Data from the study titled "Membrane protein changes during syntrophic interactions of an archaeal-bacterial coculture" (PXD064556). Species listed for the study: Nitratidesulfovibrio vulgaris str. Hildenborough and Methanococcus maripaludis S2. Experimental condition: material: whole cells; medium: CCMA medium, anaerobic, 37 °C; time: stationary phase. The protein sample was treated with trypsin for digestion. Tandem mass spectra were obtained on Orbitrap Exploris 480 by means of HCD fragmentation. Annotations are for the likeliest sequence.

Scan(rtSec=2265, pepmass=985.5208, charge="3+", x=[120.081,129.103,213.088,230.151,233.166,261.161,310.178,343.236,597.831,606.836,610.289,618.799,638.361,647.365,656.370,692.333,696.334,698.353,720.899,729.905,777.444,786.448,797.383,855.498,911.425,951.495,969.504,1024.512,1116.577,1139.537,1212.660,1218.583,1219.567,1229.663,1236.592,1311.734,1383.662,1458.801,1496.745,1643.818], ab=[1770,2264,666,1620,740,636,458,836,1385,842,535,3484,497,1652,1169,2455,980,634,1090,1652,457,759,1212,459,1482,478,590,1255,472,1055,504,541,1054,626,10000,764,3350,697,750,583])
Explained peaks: imm. F = 120.081, y1-18 = 129.103, int. PD = 213.088, b2 = 230.151, int. FI-28 = 233.166, int. FI = 261.161, y2 = 310.178, b3 = 343.236, b13-18^2 = 597.831, b13^2 = 606.836, y11-17^2 = 610.289, y11^2 = 618.799, b14-18^2 = 647.365, b14^2 = 656.370, y12^2 = 692.333, y6 = 696.334, b15-18^2 = 720.899, b15^2 = 729.905, b16-18^2 = 777.444, b16^2 = 786.448, y7 = 797.383, b9 = 855.498, y8 = 911.425, y9 = 1024.512, y10 = 1139.537, b13 = 1212.660, y11-18 = 1218.583, y11-17 = 1219.567, y11 = 1236.592, b14 = 1311.734, y12 = 1383.662, b15 = 1458.801, y13 = 1496.745, y14 = 1643.818
First choice: TKLPGSTVAGQATVFIFPDLNTGNNTYK
Probability: 99%
Modified residues: none
Molecular formula: C133H208N34O42
Calculated mass: 2953.5185 Da
Error: +7.5 ppm
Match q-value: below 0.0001
Protein match: Phosphate acetyltransferase (pta, Q726S7)
Location: 625-652
Taxon: Nitratidesulfovibrio vulgaris
Observed mass: 2953.541 Da
Residues whose order the peaks leave open: T1-K2, P4-A9, G10-T13, G23-T26, Y27-K28